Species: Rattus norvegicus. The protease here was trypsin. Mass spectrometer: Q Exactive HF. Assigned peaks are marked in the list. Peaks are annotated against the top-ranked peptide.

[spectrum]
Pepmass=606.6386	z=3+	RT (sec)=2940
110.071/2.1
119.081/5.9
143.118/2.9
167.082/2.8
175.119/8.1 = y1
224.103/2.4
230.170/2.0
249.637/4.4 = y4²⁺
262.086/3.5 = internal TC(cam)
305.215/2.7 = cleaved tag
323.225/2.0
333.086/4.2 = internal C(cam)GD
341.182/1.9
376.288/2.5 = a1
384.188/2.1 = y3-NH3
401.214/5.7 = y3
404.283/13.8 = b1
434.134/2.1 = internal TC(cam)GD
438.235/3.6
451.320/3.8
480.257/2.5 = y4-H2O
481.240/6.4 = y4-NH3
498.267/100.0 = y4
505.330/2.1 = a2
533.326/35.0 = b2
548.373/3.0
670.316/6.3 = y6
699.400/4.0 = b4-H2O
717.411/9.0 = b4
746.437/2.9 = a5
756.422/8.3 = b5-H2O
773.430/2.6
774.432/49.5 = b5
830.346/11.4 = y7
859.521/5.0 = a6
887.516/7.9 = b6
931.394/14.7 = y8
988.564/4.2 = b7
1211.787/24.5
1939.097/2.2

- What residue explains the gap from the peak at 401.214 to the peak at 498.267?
  Difference 97.053, in line with proline (P) (residue mass 97.053).

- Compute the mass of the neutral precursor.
  1816.894 Da. Working: subtract the proton mass 1.00728 from the m/z, then multiply by 3.

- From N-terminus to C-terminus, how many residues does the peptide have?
  14 residues.

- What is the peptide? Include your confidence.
  (tmtpro)-VEPSGITC(cam)GDPPER, very strong